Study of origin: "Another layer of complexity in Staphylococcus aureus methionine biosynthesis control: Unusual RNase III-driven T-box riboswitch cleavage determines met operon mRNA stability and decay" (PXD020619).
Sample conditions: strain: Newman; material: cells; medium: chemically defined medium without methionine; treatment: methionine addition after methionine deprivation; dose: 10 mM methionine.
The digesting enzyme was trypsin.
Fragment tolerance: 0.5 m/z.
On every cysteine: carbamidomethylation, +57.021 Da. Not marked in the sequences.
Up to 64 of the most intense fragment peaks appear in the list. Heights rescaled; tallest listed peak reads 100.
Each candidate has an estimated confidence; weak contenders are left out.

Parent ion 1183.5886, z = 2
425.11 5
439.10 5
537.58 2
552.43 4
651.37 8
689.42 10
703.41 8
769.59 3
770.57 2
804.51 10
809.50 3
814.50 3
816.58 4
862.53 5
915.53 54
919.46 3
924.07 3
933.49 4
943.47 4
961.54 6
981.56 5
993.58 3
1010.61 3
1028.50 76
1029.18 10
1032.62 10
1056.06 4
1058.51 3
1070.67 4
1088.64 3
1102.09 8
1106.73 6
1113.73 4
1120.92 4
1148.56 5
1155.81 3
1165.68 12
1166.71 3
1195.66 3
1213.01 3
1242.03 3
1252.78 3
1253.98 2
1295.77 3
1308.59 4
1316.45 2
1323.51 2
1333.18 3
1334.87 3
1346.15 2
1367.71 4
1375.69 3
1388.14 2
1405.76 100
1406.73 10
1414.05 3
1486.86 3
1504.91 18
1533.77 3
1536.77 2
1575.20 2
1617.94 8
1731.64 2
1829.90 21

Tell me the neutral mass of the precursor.
It comes to 2365.163 Da, via (m/z − 1.00728) × 2.

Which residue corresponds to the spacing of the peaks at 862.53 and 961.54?
Between the peaks lies a gap of 99.01, matching valine (V), for which the residue mass is 99.07.

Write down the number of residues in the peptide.
Number of residues: 19.

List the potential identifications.
#1 YFPEPDIVPLYIDDAWKER (prob. 99%)

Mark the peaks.
689.42 -> y5 | 703.41 -> y11 2+ | 804.51 -> y6 | 809.50 -> y13 2+ | 862.53 -> b7 | 915.53 -> y15 2+ | 919.46 -> y7 | 933.49 -> a8 | 943.47 -> b8-H2O | 961.54 -> b8 | 1028.50 -> y17 2+ | 1032.62 -> y8 | 1058.51 -> b9 | 1102.09 -> y18 2+ | 1195.66 -> y9 | 1334.87 -> b11 | 1405.76 -> y11 | 1406.73 -> y11 iso1 | 1486.86 -> y12-H2O | 1504.91 -> y12 | 1617.94 -> y13 | 1829.90 -> y15

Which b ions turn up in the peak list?
b7, b8, b9 and b11.

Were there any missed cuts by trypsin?
1 in total, after K17.

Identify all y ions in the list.
y5, y6, y7, y8, y9, y11, y12, y13, y15, y17 and y18.